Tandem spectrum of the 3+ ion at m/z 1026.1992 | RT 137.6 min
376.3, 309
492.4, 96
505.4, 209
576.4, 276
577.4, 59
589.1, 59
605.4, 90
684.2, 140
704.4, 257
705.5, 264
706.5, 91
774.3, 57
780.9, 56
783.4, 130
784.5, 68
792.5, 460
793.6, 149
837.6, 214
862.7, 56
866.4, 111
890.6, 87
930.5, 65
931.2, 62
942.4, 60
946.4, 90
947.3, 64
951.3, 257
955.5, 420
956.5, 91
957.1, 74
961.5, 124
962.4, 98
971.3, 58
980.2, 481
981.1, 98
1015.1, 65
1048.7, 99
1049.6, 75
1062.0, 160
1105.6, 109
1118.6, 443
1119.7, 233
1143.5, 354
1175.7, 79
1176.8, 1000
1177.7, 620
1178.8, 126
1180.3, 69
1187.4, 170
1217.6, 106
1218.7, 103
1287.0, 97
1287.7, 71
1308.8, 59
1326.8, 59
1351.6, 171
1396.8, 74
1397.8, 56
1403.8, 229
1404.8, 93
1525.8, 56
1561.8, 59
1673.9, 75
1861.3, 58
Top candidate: [+229.1629]-YVLVGEASGAPESALGEVYYSEAEK[+229.1629]
Estimated confidence: 99%
Theoretical neutral mass: 3075.5694 Da
Precursor error: +2.1 ppm
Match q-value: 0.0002
From protein: Coagulation factor 5/8 type domain protein (PAPYR_1279, A0ABQ8USK9)
Organism: Paratrimastix pyriformis
Measured neutral mass: 3075.576 Da
Order not fixed by the main ion series: Y1-V2, G5-E6, P11-A14
Fragment ions: 376.3 [y1]; 505.4 [y2]; 576.4 [y3]; 705.5 [y4]; 792.5 [y5]; 955.5 [y6]; 1118.6 [y7]; 1217.6 [y8]; 1403.8 [y10]; 951.3 [y15²⁺]; 1015.1 [y17²⁺]; 1187.4 [y21²⁺]; 492.4 [b2]; 605.4 [b3]; 704.4 [b4]; 890.6 [b6]; 961.5 [b7]; 1048.7 [b8]; 1105.6 [b9]; 1176.8 [b10]; 780.9 [b14²⁺]; 1673.9 [b15]; 837.6 [b15²⁺]; 866.4 [b16²⁺]; 930.5 [b17²⁺]; 980.2 [b18²⁺]; 1062.0 [b19²⁺]; 1143.5 [b20²⁺]; 1287.0 [b23²⁺]; 1351.6 [b24²⁺]; 971.3 [b18-H2O²⁺]; 706.5 [y4 isotope]; 793.6 [y5 isotope]; 956.5 [y6 isotope]; 962.4 [b7 isotope]; 1119.7 [y7 isotope]; 1177.7 [b10 isotope]; 1404.8 [y10 isotope]

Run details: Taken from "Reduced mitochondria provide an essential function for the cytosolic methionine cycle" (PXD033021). The sample material stems from Paratrimastix pyriformis. Conditions of this sample: material: cells; tmt channels: differential centrifugation subcellular fractions (LOPIT). Digestion was done with trypsin. Recorded with CID fragmentation (instrument: Orbitrap Fusion). Fragment masses are of low resolution, good to about 0.5 m/z.